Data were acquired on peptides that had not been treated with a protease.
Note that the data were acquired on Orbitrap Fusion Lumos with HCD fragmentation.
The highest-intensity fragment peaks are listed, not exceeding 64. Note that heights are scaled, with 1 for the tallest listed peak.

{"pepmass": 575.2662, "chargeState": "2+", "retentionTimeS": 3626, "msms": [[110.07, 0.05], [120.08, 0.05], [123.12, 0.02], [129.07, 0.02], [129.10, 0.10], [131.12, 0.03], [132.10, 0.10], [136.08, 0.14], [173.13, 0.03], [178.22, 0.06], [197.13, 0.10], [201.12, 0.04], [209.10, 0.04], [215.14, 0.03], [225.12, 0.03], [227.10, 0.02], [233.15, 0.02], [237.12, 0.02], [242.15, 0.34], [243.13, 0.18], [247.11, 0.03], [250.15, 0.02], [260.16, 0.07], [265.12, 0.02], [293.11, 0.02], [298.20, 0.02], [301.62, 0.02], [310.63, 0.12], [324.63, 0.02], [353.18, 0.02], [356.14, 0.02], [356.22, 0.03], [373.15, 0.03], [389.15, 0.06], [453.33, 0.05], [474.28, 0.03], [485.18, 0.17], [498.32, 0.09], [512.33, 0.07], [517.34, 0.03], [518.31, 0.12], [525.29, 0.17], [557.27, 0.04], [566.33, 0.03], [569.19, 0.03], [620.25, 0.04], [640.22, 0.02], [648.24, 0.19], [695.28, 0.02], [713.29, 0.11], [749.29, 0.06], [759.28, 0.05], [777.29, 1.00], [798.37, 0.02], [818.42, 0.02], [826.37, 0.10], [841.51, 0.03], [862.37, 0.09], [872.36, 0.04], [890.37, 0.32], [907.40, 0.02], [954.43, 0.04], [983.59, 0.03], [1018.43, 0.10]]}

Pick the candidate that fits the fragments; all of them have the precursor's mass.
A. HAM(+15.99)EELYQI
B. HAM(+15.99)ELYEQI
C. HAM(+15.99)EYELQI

Answer: C

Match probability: 99%
Matched peaks: b(6) at 777.29; y(2)-H2O at 242.15; b(7) at 890.37; b(5) at 648.24; y(2)-NH3 at 243.13; b(4) at 485.18; imm(Y) at 136.08; b(6)-CH4SO at 713.29; y(1) at 132.10; b(7)-CH4SO at 826.37; b(8) at 1018.43; a(7) at 862.37; y(2) at 260.16; a(6) at 749.29; b(6)++ at 389.15; imm(H) at 110.07; b(6)-H2O at 759.28; b(2) at 209.10; b(8)-CH4SO at 954.43; a(5) at 620.25; b(7)-H2O at 872.36; y(3)-NH3 at 356.22; int(M(+15.99)EYE) at 569.19; int(EY-CO) at 265.12; b(5)++ at 324.63; b(3) at 356.14; int(EY) at 293.11